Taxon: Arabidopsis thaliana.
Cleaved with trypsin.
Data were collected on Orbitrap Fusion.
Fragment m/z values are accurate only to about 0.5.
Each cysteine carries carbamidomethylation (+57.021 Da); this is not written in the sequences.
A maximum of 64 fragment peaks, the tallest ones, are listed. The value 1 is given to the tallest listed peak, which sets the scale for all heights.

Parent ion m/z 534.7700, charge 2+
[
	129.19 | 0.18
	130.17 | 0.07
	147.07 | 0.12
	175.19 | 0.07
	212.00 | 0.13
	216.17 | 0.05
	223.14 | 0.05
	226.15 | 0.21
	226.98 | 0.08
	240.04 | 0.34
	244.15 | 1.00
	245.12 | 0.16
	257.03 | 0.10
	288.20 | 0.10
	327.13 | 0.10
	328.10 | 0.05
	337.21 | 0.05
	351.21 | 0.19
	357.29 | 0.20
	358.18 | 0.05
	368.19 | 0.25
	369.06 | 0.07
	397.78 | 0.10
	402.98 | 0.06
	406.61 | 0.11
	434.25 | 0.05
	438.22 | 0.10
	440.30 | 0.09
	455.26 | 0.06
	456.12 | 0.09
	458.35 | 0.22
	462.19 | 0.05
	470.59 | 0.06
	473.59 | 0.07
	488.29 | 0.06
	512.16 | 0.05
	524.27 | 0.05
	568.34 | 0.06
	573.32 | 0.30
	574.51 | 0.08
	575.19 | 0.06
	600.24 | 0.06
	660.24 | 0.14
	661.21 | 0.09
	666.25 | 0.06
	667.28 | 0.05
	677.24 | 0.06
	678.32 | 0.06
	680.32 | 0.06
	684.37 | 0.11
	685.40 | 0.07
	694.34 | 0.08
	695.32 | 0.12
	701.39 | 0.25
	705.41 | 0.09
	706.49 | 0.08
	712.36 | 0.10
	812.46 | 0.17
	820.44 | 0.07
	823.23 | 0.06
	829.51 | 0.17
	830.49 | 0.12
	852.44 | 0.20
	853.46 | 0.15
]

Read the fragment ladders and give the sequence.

Precursor neutral mass is 1067.525 Da (m/z 534.7700, charge state 2+).

y series, read from the C-terminus, starting from water plus a proton (19.018):
y1 147.07: +128.05 = K/Q
y2 244.15: +97.08 = P
y3 357.29: +113.14 = L/I
y4 458.35: +101.06 = T
y5 573.32: +114.97 = D
y6 701.39: +128.07 = K/Q
y7 829.51: +128.12 = K/Q
MH+ - last y ion: 239.02 = a stretch that the mass alone does not identify

Reading from the N-terminal end, the b series starts at a proton (1.007):
b ion 240.04: +239.03 = a stretch that the mass alone does not identify
b ion 368.19: +128.15 = K/Q
b ion 712.36: +344.17 = a stretch that the mass alone does not identify
Going from the last b ion to the whole peptide (MH+ minus water): 338.16 = a stretch that the mass alone does not identify

From these steps alone: (239.03 Da)(K/Q)(K/Q)DTLP(K/Q). Mass does not tell L from I, so L stands for either.

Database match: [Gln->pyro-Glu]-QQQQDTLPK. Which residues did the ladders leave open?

239.03 Da is [Gln->pyro-Glu]-QQ, whose residues add up to 239.091.
The whole peptide comes to 1067.525 Da, against 1067.525 measured.

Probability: 99%
Marked peaks: 129.19: y1-H2O; 147.07: y1; 223.14: b2-NH3; 226.15: y2-H2O; 240.04: b2; 244.15: y2; 351.21: b3-NH3 or y6²⁺; 357.29: y3; 358.18: y3 iso1; 368.19: b3; 369.06: b3 iso1; 440.30: y4-H2O; 458.35: y4; 573.32: y5; 574.51: y5 iso1; 684.37: y6-NH3; 694.34: b6-H2O; 695.32: b6-NH3; 701.39: y6; 712.36: b6; 812.46: y7-NH3; 829.51: y7